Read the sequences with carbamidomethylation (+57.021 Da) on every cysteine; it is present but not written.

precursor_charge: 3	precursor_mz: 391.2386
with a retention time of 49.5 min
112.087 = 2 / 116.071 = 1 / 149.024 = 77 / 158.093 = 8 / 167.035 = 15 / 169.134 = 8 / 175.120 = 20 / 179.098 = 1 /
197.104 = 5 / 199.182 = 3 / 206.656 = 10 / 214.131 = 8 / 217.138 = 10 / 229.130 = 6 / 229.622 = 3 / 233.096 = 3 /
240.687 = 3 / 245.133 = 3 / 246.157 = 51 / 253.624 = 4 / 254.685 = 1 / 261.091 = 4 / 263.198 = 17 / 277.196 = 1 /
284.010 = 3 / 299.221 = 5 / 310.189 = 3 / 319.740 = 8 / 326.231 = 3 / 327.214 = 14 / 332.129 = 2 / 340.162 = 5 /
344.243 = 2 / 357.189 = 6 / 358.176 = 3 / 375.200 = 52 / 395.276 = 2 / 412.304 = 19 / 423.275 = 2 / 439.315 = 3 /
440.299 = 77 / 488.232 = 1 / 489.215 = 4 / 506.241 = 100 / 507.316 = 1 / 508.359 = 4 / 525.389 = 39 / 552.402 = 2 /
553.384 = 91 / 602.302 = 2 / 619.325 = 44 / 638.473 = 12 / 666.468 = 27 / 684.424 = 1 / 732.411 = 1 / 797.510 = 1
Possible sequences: {"GRLLILMEAR": "99%"}
PTMs: none
Molecular formula: C51H94N16O13S
Calculated mass: 1170.6907 Da
Precursor error: +2.8 ppm
Share of listed intensity explained: 78%
Source protein: Isoleucine--tRNA ligase, cytoplasmic (IARS1, P41252)
Location: 253-262
Observed mass: 1170.694 Da
Order taken from the database: G1-R2
Peak labels:
- Imm-R-NH3, 112.087
- y1-NH3, 158.093
- y1, 175.120
- y3-H2O 2+, 179.098
- b2-NH3, 197.104
- b2, 214.131
- int(LM-CO), 217.138
- y2-NH3, 229.130
- int(ME-CO), 233.096
- int(LM), 245.133
- y2, 246.157
- y4 2+, 253.624
- int(ME), 261.091
- b5 2+, 277.196
- a3, 299.221
- b3-NH3, 310.189
- b3, 327.214
- int(MEA), 332.129
- y3-H2O, 357.189
- y3-NH3, 358.176
- y3, 375.200
- a4, 412.304
- b4-NH3, 423.275
- b4, 440.299
- y4-H2O, 488.232
- y4-NH3, 489.215
- y4, 506.241
- a5, 525.389
- b5, 553.384
- y5-NH3, 602.302
- y5, 619.325
- a6, 638.473
- b6, 666.468
- y6, 732.411
- b7, 797.510

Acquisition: The specimen is from Homo sapiens. The sample was digested using trypsin. The spectra were recorded with HCD fragmentation.